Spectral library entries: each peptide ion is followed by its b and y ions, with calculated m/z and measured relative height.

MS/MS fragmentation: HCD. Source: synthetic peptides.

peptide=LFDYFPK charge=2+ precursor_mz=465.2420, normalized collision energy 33
244.166 ... 100% y2
669.324 ... 25% y5
816.393 ... 19% y6
391.234 ... 16% y3
261.160 ... 15% b2
554.297 ... 13% y4
147.113 ... 12% y1
376.187 ... 4% b3

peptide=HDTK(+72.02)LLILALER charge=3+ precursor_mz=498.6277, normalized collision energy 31
601.367 ... 100% y5
488.283 ... 81% y4
667.341 ... 81% b5
780.425 ... 73% b6
714.451 ... 62% y6
554.257 ... 36% b4
417.246 ... 33% y3
175.119 ... 31% y1
253.093 ... 20% b2
277.632 ... 17% b4++
827.535 ... 14% y7
390.716 ... 13% b6++
334.174 ... 12% b5++
304.162 ... 12% y2
893.509 ... 11% b7
354.141 ... 6% b3
244.645 ... 6% y4++
447.258 ... 4% b7++
1006.593 ... 4% b8
539.319 ... 4% b9++
357.729 ... 2% y6++
301.187 ... 2% y5++

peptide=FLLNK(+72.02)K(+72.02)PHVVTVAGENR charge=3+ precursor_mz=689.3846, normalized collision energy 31
261.160 ... 100% b2
903.497 ... 84% y15++
1178.628 ... 70% y11
846.955 ... 62% y14++
746.379 ... 33% y7
789.934 ... 31% y13++
845.448 ... 30% y8
589.817 ... 27% y11++
541.291 ... 26% y10++
175.119 ... 22% y1
944.516 ... 18% y9
289.162 ... 17% y2
546.263 ... 14% y5
475.226 ... 12% y4
645.331 ... 12% y6
960.039 ... 10% y16++
1378.744 ... 7% y12
488.287 ... 6% b4
374.244 ... 3% b3
1081.575 ... 3% y10
418.204 ... 1% y3
273.635 ... 1% y5++
760.945 ... 1% b12++
824.975 ... 1% b14++
1421.815 ... 1% b11
561.819 ... 1% b8++
1648.942 ... 1% b14
1122.631 ... 1% b8
888.519 ... 1% b6

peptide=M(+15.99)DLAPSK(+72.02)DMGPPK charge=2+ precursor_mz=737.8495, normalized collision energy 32
1028.508 ... 100% y9
376.154 ... 79% b3
263.070 ... 66% b2
1099.545 ... 28% y10
341.218 ... 22% y3
529.280 ... 17% y5
514.758 ... 16% y9++
147.113 ... 15% y1
244.166 ... 14% y2
931.455 ... 14% y8
447.191 ... 14% b4
398.240 ... 13% y4
544.244 ... 9% b5
1212.629 ... 6% y11
606.818 ... 4% y11++
1077.459 ... 3% b9
1327.656 ... 2% y12
664.332 ... 1% y12++

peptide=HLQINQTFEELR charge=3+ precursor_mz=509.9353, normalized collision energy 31
693.357 ... 100% y5
546.288 ... 80% y4
379.209 ... 56% b3
288.203 ... 49% y2
251.150 ... 46% b2
492.293 ... 43% b4
606.336 ... 38% b5
794.404 ... 34% y6
417.246 ... 34% y3
175.119 ... 30% y1
367.701 ... 20% b6++
418.225 ... 18% b7++
303.672 ... 16% b5++
734.394 ... 12% b6
922.463 ... 10% y7
347.182 ... 9% y5++
835.442 ... 7% b7
190.108 ... 3% b3++
246.650 ... 3% b4++
273.648 ... 2% y4++
556.280 ... 1% b9++
397.706 ... 1% y6++
1036.506 ... 1% y8
575.299 ... 1% y9++
982.510 ... 1% b8
1240.596 ... 1% b10

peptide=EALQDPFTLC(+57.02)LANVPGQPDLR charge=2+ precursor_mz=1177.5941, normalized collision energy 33
782.416 ... 100% y7
288.203 ... 45% y2
175.119 ... 34% y1
1339.679 ... 31% y12
1797.932 ... 29% y16
1066.564 ... 27% y10
995.527 ... 20% y9
881.484 ... 18% y8
201.087 ... 18% b2
500.283 ... 18% y4
1452.763 ... 16% y13
1179.648 ... 12% y11
1912.959 ... 11% y17
628.341 ... 10% y5
1553.810 ... 8% y14
902.425 ... 7% b8
685.363 ... 7% y6

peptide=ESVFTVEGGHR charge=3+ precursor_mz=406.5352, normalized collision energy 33
555.263 ... 100% y5
426.221 ... 65% y4
654.332 ... 41% y6
175.119 ... 31% y1
755.379 ... 25% y7
327.670 ... 6% y6++
312.178 ... 5% y2
369.199 ... 5% y3
902.448 ... 5% y8
217.082 ... 5% b2
213.614 ... 4% y4++
378.193 ... 3% y7++
185.103 ... 3% y3++
156.593 ... 3% y2++
316.150 ... 2% b3
278.135 ... 1% y5++
451.728 ... 1% y8++

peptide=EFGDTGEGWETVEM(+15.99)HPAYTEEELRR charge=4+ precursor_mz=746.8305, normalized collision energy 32
175.119 ... 100% y1
938.947 ... 77% y15++
838.888 ... 63% y13++
1003.468 ... 50% y16++
632.320 ... 50% y10++
700.849 ... 29% y11++
888.423 ... 20% y14++
669.314 ... 20% y16+++
750.348 ... 19% y18+++
774.367 ... 18% y12++
277.118 ... 17% b2
702.389 ... 16% y5
1125.018 ... 16% y18++
1096.507 ... 13% y17++
548.275 ... 12% y8++
1263.633 ... 11% y10
831.432 ... 11% y6
1189.540 ... 10% y19++
731.341 ... 7% y17+++
793.362 ... 6% y19+++
351.698 ... 6% y5++
222.656 ... 5% y3++
952.424 ... 5% y24+++
334.140 ... 4% b3
583.794 ... 3% y9++
932.480 ... 3% y7
793.300 ... 3% b8
516.581 ... 3% y12+++
466.743 ... 3% y7++
573.347 ... 3% y4
903.401 ... 2% y23+++
592.618 ... 2% y14+++
607.236 ... 2% b6
449.167 ... 2% b4
467.569 ... 2% y11+++
421.882 ... 1% y10+++
1218.050 ... 1% y20++

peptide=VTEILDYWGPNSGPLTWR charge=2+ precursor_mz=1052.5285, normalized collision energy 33
1084.553 ... 100% y10
1270.633 ... 53% y11
1027.532 ... 44% y9
1433.696 ... 30% y12
1548.723 ... 24% y13
330.166 ... 22% b3
175.119 ... 13% y1
1661.807 ... 12% y14
1432.674 ... 12% b13
729.404 ... 10% y6
361.198 ... 10% y2
443.250 ... 10% b4
201.123 ... 9% b2
672.383 ... 7% y5
816.436 ... 7% y7
462.246 ... 7% y3
1020.504 ... 4% b8
671.361 ... 4% b6
1077.525 ... 3% b9
930.479 ... 2% y8
556.334 ... 2% b5
717.352 ... 2% y12++
834.424 ... 1% b7
514.270 ... 1% y9++

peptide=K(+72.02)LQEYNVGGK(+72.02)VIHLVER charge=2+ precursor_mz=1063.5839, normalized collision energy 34
1179.684 ... 100% y10
175.119 ... 56% y1
1392.796 ... 49% y12
314.207 ... 38% b2
1555.859 ... 34% y13
442.266 ... 33% b3
1278.753 ... 28% y11
403.230 ... 25% y3
653.373 ... 23% y5
766.457 ... 23% y6
571.309 ... 19% b4
516.314 ... 18% y4
1122.663 ... 17% y9
1684.902 ... 14% y14
865.525 ... 12% y7
1812.960 ... 11% y15
304.162 ... 9% y2

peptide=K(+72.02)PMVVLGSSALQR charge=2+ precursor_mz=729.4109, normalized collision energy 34
930.537 ... 100% y9
831.468 ... 86% y8
718.384 ... 78% y7
429.217 ... 66% b3
1029.605 ... 48% y10
1160.646 ... 43% y11
1257.698 ... 36% y12
528.285 ... 28% b4
298.176 ... 24% b2
175.119 ... 19% y1
661.363 ... 11% y6
627.353 ... 11% b5
574.331 ... 6% y5
629.353 ... 6% y12++
971.523 ... 4% b9
740.438 ... 3% b6
487.299 ... 3% y4
303.178 ... 2% y2
416.262 ... 1% y3

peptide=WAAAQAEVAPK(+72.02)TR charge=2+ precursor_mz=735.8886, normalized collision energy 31
943.521 ... 100% y8
329.161 ... 83% b3
258.124 ... 69% b2
872.484 ... 54% y7
644.373 ... 53% y5
743.441 ... 49% y6
1071.579 ... 43% y9
573.336 ... 40% y4
1213.654 ... 36% y11
1142.616 ... 36% y10
728.336 ... 35% b7
175.119 ... 26% y1
400.198 ... 19% b4
528.257 ... 9% b5
472.264 ... 7% y8++
536.293 ... 5% y9++
276.167 ... 4% y2
599.294 ... 4% b6
827.405 ... 4% b8
1284.691 ... 3% y12
476.283 ... 3% y3
598.309 ... 3% b11++
898.442 ... 2% b9

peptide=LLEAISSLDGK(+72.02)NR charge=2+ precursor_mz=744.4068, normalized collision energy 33
948.474 ... 100% y8
227.175 ... 38% b2
546.299 ... 37% y4
1061.559 ... 32% y9
861.442 ... 27% y7
1261.638 ... 26% y11
427.255 ... 25% b4
1132.596 ... 25% y10
661.326 ... 20% y5
356.218 ... 20% b3
774.410 ... 11% y6
175.119 ... 10% y1
289.162 ... 3% y2
540.339 ... 3% b5
1374.722 ... 2% y12
489.278 ... 1% y3